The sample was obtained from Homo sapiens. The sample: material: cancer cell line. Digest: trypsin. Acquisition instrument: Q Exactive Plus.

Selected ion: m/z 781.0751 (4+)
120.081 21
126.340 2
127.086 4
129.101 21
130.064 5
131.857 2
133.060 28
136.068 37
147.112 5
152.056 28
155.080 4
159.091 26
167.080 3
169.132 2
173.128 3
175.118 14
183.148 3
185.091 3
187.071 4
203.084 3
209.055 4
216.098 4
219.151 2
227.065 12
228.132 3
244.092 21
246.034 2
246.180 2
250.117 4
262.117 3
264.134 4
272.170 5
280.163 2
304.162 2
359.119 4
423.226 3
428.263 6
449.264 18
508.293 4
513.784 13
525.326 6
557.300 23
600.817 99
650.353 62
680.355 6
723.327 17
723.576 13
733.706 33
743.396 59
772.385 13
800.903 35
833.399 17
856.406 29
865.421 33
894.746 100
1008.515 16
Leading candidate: DQDS(ph)S(ph)DDERALEDWVSSETSALPRPR - 0.99
Calculated monoisotopic mass: 3120.2711 Da | Precursor error: +0.1 ppm | Backbone bonds with an ion: 14 of 25
Fragment matches:
ion	m/z
W immonium	159.091
y1	175.118
a2	216.098
b2-NH3	227.065
b2	244.092
y2	272.170
b3	359.119
y8++	449.264
y4-NH3	508.293
y9++	513.784
y4	525.326
y10++	557.300
y11++	600.817
y12++	650.353
y19+++	733.706
y13++	743.396
y14++	800.903
y15++	865.421